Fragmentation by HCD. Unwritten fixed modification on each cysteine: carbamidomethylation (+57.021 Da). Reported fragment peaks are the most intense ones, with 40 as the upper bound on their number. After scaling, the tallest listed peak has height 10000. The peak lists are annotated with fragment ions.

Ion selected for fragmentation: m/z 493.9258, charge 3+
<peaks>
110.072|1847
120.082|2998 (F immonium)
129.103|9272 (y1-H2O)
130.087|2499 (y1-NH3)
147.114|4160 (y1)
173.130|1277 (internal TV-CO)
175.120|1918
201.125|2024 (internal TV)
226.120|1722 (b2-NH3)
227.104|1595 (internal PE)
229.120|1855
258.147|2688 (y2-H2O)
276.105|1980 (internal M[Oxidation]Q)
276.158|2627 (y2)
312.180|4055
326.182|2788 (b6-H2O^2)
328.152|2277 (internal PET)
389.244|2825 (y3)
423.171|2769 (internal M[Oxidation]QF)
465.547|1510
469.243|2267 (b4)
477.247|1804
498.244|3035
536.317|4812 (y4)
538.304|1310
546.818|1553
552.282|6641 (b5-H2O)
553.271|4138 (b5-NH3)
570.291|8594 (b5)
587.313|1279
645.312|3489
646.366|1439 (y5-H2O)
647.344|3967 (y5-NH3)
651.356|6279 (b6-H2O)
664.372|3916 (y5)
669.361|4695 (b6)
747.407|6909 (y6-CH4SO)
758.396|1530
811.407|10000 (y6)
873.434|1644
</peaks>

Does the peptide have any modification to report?
Yes. Mods: oxidation on M7.

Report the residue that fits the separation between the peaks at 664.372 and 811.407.
Subtraction gives 147.035, which matches the residue mass of methionine (M) with oxidation (147.035).

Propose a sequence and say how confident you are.
KNPETVM[Oxidation]QFLEK 99%